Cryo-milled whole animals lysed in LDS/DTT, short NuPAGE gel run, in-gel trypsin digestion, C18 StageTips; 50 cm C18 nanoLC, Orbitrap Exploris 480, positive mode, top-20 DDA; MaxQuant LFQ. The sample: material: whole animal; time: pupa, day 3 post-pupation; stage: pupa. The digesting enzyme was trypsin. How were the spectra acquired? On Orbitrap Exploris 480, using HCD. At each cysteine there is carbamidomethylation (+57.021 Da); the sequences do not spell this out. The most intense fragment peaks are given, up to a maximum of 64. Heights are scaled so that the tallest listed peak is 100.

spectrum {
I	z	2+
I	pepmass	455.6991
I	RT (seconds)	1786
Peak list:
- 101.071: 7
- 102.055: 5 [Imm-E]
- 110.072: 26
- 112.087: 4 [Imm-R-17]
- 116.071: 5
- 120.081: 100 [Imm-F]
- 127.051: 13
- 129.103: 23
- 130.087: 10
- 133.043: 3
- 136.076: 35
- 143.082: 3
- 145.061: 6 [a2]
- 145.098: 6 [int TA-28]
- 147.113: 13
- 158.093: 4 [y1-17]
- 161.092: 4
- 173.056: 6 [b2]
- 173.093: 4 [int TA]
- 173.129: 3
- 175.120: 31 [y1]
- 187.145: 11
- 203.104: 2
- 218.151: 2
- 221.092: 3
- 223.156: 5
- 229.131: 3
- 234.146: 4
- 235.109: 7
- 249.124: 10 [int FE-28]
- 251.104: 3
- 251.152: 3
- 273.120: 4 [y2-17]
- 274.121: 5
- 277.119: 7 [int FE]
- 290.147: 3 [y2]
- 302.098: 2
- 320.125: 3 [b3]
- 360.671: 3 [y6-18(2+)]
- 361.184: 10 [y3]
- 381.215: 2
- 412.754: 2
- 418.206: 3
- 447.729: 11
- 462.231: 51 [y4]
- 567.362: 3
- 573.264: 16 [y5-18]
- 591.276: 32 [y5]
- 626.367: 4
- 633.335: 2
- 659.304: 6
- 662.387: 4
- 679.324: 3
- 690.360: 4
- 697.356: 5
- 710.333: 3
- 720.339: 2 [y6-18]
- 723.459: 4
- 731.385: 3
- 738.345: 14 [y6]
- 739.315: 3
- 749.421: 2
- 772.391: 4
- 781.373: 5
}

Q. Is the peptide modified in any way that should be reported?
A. Modifications to report: none.

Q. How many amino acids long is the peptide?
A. It has 8 residues.

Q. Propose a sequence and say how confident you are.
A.
- GDFETADR, high, 99%

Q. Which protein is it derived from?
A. Coatomer subunit beta' (100379187, A0A8R2C5D3), residues 609 to 616 (not unique: other genes encoding it, 1).